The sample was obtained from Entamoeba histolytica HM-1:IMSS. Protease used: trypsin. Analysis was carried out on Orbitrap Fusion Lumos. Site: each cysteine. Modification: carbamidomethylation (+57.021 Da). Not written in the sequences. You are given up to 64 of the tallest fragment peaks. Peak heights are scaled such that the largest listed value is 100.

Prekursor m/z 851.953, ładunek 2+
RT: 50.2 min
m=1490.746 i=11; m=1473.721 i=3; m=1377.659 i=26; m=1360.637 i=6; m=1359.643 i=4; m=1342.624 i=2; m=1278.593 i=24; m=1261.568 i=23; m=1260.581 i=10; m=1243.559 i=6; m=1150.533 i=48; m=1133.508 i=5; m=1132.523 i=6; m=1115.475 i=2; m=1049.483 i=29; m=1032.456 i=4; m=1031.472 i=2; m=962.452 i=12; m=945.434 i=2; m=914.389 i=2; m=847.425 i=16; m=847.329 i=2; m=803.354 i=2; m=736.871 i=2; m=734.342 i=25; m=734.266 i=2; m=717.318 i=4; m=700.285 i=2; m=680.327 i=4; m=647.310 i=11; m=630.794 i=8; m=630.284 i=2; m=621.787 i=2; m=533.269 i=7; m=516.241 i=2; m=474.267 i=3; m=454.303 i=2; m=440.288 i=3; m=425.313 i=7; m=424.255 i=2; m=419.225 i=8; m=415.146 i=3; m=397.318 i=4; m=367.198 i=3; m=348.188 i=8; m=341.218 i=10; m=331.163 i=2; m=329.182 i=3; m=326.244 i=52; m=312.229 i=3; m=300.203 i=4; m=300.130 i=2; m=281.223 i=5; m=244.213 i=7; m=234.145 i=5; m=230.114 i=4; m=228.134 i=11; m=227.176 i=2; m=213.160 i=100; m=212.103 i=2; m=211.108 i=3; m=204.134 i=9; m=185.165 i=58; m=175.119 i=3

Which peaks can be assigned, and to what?
ion	m/z
y2 +SK	234.145
y3 +N	348.188
y4 +A	419.225
y5 +N	533.269
y6 +N	647.310
y7 +S	734.342
y8 +L	847.425
y9 +D	962.452
y10 +S	1049.483
y11 +T	1150.533
y12 +Q	1278.593
y13 +V	1377.659
y14 +I	1490.746
b2 +VI	213.160
b3 +I	326.244
b4 +V	425.313
y3-17	331.163
y5-17	516.241
y6-17	630.284
y7-17	717.318
y9-17	945.434
y10-18	1031.472
y10-17	1032.456
y11-18	1132.523
y11-17	1133.508
y12-18	1260.581
y12-17	1261.568
y12-18(2+)	630.794
y13-18	1359.643
y13-17	1360.637
y13-18(2+)	680.327
y14-17	1473.721
y14-18(2+)	736.871
a2	185.165
a4	397.318
internal-QT-18	212.103
internal-II	227.176
internal-VQ	228.134
internal-QT	230.114
internal-NNA	300.130
internal-VQT	329.182
internal-IVQ	341.218
internal-IIVQ	454.303

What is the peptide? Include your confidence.
VIIVQTSDLSNNANSK [firm, 99%]

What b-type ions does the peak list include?
b2, b3 and b4.

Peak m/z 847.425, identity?
It is y8 at m/z 847.425: the last 8 residues (LSNNANSK), charge 1+.